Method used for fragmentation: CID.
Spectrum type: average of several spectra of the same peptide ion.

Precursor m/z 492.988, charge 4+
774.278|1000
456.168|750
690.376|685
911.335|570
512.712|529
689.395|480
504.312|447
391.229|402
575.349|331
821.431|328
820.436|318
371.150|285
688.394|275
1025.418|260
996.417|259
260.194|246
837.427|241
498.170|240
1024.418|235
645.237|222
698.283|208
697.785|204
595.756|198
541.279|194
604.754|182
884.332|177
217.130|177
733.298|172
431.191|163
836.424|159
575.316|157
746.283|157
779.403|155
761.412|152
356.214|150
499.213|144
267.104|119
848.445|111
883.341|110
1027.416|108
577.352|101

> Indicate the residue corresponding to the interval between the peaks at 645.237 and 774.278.
The separation is 129.041, consistent with glutamate (E) at residue mass 129.043.

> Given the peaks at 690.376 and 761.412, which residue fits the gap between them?
The gap equals 71.036 and corresponds to alanine (A), which has a residue mass of 71.037.

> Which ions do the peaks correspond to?
260.194 -> y2 | 267.104 -> int EH | 371.150 -> int PSAD | 391.229 -> y3 | 431.191 -> int DALM | 456.168 -> b8 2+ | 498.170 -> b5 | 504.312 -> y4 | 512.712 -> b9 2+ | 575.349 -> y5 | 604.754 -> b11 2+ | 645.237 -> b6 | 690.376 -> y6 | 697.785 -> b13 2+ | 698.283 -> b13 2+ 13C | 733.298 -> b14 2+ | 746.283 -> a7 | 761.412 -> y7 | 774.278 -> b7 | 848.445 -> y8 | 883.341 -> a8 | 911.335 -> b8 | 996.417 -> a9 | 1024.418 -> b9 | 1025.418 -> b9 13C

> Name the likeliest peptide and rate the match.
HGGDMFEHIPSADALMLK, secure, 99%

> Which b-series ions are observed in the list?
b5, b6, b7, b8, b9, b11, b13 and b14.

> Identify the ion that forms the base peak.
m/z 774.278: b7, the first 7 residues (HGGDMFE), charge 1+.

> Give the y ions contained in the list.
y2, y3, y4, y5, y6, y7 and y8.

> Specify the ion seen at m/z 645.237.
The signal at m/z 645.237 is annotated b6: the first 6 residues (HGGDMF), charge 1+.